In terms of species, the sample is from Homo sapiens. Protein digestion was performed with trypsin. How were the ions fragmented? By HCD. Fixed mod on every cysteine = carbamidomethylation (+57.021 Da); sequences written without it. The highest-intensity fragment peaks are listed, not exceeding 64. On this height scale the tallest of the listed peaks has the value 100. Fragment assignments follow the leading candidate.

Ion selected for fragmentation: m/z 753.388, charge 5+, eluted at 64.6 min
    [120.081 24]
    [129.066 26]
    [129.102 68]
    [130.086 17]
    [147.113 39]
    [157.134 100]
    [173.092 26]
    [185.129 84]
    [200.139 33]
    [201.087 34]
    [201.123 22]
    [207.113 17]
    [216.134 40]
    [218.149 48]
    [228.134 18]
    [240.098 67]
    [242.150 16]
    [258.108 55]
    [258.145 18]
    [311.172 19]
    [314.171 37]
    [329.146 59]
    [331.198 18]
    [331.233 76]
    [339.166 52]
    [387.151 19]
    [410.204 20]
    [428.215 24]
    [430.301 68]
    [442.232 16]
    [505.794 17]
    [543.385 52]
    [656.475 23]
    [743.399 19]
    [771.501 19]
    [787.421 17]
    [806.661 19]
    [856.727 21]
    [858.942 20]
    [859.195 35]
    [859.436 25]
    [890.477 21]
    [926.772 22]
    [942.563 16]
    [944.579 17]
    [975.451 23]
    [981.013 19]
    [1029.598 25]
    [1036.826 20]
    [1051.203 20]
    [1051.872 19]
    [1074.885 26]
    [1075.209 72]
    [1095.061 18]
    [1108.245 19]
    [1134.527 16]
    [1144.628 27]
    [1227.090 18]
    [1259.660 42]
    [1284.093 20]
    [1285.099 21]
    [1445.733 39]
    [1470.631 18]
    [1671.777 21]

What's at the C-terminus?
Lysine, written K.

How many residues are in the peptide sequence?
34 residues in total.

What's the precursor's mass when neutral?
A neutral mass of 3761.904 Da follows from (m/z − 1.00728) × 5.

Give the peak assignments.
immonium F at 120.081, y_1-H2O at 129.102, y_1-NH3 at 130.086, y_1 at 147.113, a_2 at 157.134, internal AE-CO at 173.092, b_2 at 185.129, y_2-H2O at 200.139, internal AE at 201.087, y_2-NH3 at 201.123, internal KS at 216.134, y_2 at 218.149, internal QV at 228.134, internal EQ-H2O at 240.098, internal EQ at 258.108, internal EK at 258.145, b_3 at 314.171, internal AEQ at 329.146, y_3 at 331.233, internal QEE at 387.151, internal AEQV at 428.215, y_4 at 430.301, b_4 at 442.232, y_5 at 543.385, y_6 at 656.475, y_7 at 771.501, y_14^2+ at 787.421, y_9 at 942.563, y_10 at 1029.598, y_28^3+ at 1051.203, y_29^3+ at 1074.885, y_11 at 1144.628, y_12 at 1259.660, y_13 at 1445.733

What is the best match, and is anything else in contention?
  IAEQVASFQEEKSKLDAEVSKWDDSGNDIIVLAK [0.99]